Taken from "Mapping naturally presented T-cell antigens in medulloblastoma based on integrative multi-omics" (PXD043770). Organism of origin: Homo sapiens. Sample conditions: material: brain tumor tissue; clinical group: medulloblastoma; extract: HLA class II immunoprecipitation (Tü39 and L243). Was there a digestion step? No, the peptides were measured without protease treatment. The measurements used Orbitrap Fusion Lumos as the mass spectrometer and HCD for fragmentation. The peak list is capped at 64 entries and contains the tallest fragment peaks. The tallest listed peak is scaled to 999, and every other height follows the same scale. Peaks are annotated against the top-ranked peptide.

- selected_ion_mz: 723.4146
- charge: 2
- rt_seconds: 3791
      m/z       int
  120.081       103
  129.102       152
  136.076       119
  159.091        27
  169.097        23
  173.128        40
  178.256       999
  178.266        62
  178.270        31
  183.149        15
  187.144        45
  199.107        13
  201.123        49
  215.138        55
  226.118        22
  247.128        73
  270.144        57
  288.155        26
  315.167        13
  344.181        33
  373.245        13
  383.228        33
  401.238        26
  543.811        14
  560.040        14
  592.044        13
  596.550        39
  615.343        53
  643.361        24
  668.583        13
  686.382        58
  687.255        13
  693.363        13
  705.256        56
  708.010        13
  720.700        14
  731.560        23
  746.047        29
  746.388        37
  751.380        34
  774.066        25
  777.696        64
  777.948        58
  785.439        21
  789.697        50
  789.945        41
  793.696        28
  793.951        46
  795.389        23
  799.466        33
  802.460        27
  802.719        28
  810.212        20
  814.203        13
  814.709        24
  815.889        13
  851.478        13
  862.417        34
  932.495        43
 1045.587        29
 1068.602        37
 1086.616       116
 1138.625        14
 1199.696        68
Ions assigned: 173.128 [a2]; 201.123 [b2]; 247.128 [y2]; 270.144 [b3-H2O]; 288.155 [b3]; 373.245 [a4]; 383.228 [b4-H2O]; 401.238 [b4]; 543.811 [b11^2]; 932.495 [y9]; 1045.587 [y10]; 1068.602 [b11-H2O]; 1086.616 [b11]; 1199.696 [b12]
Best hit: LSSILAKTASNIID
Est. probability: 0.90
Also possible: none
Modifications: none; Precursor error: +0.6 ppm; Explained intensity: 19%; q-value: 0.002; Organism: Homo sapiens; Measured neutral mass: 1444.815 Da